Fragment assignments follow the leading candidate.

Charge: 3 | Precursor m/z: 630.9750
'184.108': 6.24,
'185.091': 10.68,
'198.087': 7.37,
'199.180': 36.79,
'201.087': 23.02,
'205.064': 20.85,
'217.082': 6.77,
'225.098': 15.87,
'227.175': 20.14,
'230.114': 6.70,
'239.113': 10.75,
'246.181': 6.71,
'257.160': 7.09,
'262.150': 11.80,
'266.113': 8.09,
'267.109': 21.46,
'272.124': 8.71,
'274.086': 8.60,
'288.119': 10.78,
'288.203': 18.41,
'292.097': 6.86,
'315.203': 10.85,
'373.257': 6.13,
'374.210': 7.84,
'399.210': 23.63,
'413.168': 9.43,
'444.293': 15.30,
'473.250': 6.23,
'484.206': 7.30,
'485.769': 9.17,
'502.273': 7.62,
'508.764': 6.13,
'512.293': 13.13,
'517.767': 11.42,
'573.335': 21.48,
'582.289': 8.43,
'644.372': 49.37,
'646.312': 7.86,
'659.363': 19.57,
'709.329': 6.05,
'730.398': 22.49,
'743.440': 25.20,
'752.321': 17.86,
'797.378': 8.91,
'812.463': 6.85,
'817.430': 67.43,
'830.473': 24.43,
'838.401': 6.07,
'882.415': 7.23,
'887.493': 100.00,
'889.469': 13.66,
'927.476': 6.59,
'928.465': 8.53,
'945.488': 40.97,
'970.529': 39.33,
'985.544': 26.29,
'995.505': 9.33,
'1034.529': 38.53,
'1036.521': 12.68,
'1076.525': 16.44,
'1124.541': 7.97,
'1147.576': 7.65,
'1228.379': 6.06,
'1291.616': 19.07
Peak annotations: b2 at 230.114, y2 at 262.150, int AEA at 272.124, y3 at 399.210, b4-NH3 at 413.168, y8 2+ at 473.250, b5-NH3 at 484.206, y4 at 512.293, b6-H2O at 582.289, y12 2+ at 646.312, y5 at 659.363, y6 at 730.398, b9-H2O at 797.378, y7 at 817.430, y8-H2O at 927.476, y8-NH3 at 928.465, y8 at 945.488, y9 at 1076.525, y10 at 1147.576, y12 at 1291.616
Interpretation: QTAEAVGSAMQSAFLHSR
Reliability: very strong, 99%
Mods: none | Molecular formula: C79H127N25O27S | Precursor mass error: -1.2 ppm | Cleavages seen: 11 of 17 | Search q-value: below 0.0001 | Protein: Homoserine kinase (thrB, Q8KAW7)

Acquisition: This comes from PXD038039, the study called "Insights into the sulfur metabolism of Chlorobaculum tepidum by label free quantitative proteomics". Species of origin: Chlorobaculum tepidum TLS. The peptides come from proteins digested with trypsin. The technique used to fragment the peptides was HCD.